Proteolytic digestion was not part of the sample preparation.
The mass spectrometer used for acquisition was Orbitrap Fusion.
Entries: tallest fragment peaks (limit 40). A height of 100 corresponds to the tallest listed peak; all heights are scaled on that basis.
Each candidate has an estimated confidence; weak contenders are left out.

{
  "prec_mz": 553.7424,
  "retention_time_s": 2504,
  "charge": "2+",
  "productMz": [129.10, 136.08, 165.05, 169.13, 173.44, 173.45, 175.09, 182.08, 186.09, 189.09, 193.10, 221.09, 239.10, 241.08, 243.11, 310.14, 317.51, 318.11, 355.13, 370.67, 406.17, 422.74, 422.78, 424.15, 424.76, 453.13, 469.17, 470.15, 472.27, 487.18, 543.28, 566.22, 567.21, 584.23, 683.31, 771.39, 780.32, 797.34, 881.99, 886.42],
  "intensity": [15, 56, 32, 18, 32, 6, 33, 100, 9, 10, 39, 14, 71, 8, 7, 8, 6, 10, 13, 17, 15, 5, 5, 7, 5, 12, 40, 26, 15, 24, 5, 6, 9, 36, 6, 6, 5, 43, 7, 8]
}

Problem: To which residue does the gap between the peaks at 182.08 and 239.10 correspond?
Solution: Here the gap is 57.02, a match for glycine (G) with its residue mass of 57.02.

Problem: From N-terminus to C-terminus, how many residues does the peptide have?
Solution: Residues: 11.

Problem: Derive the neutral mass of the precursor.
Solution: That works out to 1105.470 Da: (m/z − 1.00728) × 2.

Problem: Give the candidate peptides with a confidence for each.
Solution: QENDPVGGAGY (prob. 99%)

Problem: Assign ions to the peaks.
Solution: 136.08 -> immonium Y, 182.08 -> y1+, 186.09 -> internal-GGA, 221.09 -> y2-H2O+, 239.10 -> y2+, 241.08 -> b2-NH3+, 243.11 -> internal-GGAG, 310.14 -> y3+, 355.13 -> b3-NH3+, 469.17 -> b4-H2O+, 470.15 -> b4-NH3+, 487.18 -> b4+, 566.22 -> b5-H2O+, 567.21 -> b5-NH3+, 584.23 -> b5+, 683.31 -> b6+, 780.32 -> b8-NH3+, 797.34 -> b8+

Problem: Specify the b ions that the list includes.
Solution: b4, b5, b6 and b8.

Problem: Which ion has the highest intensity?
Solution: The peak at m/z 182.08 comes from y1+, that is, the last residue (Y), charge 1+.

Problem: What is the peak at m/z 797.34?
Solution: m/z 797.34 is assigned as b8+, that is, the first 8 residues (QENDPVGG), charge 1+.

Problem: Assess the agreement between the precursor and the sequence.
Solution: The calculated m/z equals 553.7411; accordingly, the error equals +2.4 ppm.